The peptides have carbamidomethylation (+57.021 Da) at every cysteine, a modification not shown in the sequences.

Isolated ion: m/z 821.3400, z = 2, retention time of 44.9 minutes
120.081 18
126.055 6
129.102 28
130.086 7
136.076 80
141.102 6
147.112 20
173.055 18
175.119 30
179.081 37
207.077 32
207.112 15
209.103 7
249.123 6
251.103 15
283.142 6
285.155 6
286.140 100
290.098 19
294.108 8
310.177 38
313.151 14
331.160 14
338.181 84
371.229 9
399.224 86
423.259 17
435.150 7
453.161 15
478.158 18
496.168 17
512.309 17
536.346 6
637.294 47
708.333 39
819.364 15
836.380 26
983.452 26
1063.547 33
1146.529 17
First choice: (+43.01)-YSSDYFQAPSDYR (prob. 90%)
Modified residues: carbamylation on the N-terminus
Bond coverage: 9 of 12
From protein: Galectin-3-binding protein (LGALS3BP, Q08380)
Order not fixed by the main ion series: S3-D4, P9-D11
Fragment ions: {"175.119": "y1 +R", "338.181": "y2 +Y", "637.294": "y5 +PSD", "708.333": "y6 +A", "836.380": "y7 +Q", "983.452": "y8 +F", "1146.529": "y9 +Y", "207.077": "b1 +(+43.01)-Y", "294.108": "b2 +S", "496.168": "b4 +SD", "819.364": "y7-NH3", "478.158": "b4-H2O", "179.081": "a1", "290.098": "internal-SSD", "453.161": "internal-SSDY", "120.081": "imm F", "136.076": "imm Y"}

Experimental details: Taxonomy: Homo sapiens. The sample: material: lung tissue; clinical group: adjacent non-tumor lung; method: label-free LC-MS/MS, Q Exactive, basic reversed-phase fractionation; fraction: bRPLC fraction 11. Digestion protease: trypsin. The fragments were produced by HCD.